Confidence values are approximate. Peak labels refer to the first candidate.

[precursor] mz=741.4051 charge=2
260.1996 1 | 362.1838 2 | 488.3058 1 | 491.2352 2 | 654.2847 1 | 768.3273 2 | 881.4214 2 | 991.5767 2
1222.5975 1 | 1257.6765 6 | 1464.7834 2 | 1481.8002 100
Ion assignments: 488.3058 y4; 991.5767 y8; 1257.6765 y10 +HE; 362.1838 b3 +(-17.03)-QIH; 654.2847 b5 +EY; 768.3273 b6 +N; 1222.5975 b10; 1481.8002 parent
Shortlist:
  (-17.03)-QIHEYNILLDIK: fairly confident
Monoisotopic mass: 1480.7926 Da
Error: +2.1 ppm
Protein: Keratin, type I cytoskeletal 20 (KRT20, A6QQQ9)
Protein positions: 349-360
Observed mass: 1480.796 Da

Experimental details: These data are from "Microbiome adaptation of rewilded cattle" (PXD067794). Species of origin: Bos taurus. Sample conditions: material: feces; setting: rewilded free-ranging herd, forest and coastal foraging; extract: microbial cell protein, in-gel tryptic digest. Proteolytic enzyme: trypsin. Instrument: timsTOF Pro.